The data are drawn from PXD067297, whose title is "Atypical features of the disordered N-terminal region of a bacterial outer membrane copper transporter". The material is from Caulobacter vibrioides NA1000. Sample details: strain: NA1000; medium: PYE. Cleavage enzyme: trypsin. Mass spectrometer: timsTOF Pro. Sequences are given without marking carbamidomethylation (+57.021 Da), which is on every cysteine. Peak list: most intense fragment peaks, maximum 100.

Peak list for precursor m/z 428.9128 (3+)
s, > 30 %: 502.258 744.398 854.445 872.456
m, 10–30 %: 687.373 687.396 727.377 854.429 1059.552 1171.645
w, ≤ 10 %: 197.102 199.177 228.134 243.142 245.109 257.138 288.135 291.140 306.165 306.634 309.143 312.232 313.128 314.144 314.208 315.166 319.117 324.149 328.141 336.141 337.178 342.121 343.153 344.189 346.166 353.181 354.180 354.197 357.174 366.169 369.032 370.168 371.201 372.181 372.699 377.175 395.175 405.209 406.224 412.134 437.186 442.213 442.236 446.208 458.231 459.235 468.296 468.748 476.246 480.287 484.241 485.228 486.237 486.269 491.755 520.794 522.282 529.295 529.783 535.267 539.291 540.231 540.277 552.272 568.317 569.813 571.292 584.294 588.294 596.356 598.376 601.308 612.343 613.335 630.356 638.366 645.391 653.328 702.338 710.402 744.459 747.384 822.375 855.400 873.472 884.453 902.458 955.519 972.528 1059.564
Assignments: 199.18 a2; 228.13 int. VQ; 243.14 int. GGK; 314.21 b3; 315.17 int. SVQ; 344.19 y6++; 371.20 int. QGGK; 372.70 y7++; 405.21 y3; 485.23 y4-NH3; 486.27 y9++; 502.26 y4; 529.78 y10++; 612.34 y5-H2O; 613.34 y5-NH3; 630.36 y5; 687.37 y6; 727.38 y7-NH3; 744.40 y7; 854.45 y8-H2O; 872.46 y8; 1171.65 y11
Proposed peptide: IISVQGGKPTER
Confidence in the match: 99%
Formula: C55H97N17O18
Monoisotopic mass: 1283.7197 Da
Explained intensity: 61%
Cleavages seen: 9 of 11
Organism: Caulobacter vibrioides
Observed mass: 1283.717 Da
Order not fixed by the main ion series: T10-R12